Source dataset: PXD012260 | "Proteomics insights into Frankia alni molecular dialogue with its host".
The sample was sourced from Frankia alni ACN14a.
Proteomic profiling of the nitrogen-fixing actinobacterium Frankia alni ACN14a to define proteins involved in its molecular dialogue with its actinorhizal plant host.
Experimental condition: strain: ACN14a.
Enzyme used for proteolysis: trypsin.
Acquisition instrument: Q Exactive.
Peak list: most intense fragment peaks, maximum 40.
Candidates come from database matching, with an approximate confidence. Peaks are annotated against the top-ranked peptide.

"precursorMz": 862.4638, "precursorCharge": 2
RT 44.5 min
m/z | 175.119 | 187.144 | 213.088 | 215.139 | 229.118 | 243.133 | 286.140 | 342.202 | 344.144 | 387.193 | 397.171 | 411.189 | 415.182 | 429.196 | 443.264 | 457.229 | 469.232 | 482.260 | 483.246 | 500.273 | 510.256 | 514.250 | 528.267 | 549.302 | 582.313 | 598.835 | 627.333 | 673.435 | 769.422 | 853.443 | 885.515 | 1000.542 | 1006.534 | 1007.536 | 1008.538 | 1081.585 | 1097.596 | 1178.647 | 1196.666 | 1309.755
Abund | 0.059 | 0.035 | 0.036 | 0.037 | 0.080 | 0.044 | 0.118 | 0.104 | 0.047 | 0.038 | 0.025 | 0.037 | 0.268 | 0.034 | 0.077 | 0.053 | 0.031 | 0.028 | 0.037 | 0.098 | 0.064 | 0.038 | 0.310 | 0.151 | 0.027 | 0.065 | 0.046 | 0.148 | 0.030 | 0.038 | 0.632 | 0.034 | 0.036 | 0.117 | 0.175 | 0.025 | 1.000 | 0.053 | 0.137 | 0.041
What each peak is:
175.119 → y1
673.435 → y6
885.515 → y8
443.264 → y8²⁺
1000.542 → y9
1097.596 → y10
549.302 → y10²⁺
1196.666 → y11
598.835 → y11²⁺
1309.755 → y12
286.140 → b3
415.182 → b4
528.267 → b5
627.333 → b6
1178.647 → y11-H2O
397.171 → b4-H2O
510.256 → b5-H2O
500.273 → a5
213.088 → internal-PD
215.139 → internal-EL-CO
229.118 → internal-VE
243.133 → internal-EL
342.202 → internal-VEL
344.144 → internal-DVE
457.229 → internal-DVEL
Peptide: ADVELVPDPDKSVLAR
Probability correct: 99%
Calculated monoisotopic mass: 1722.9152 Da
Mass error: -1.3 ppm
Share of listed intensity explained: 84%
Cleavages seen: 8 of 15
Taxon: Frankia alni
Neutral mass: 1722.913 Da
Order not shown by the fragments: A1-V3, P9-D10, K11-A15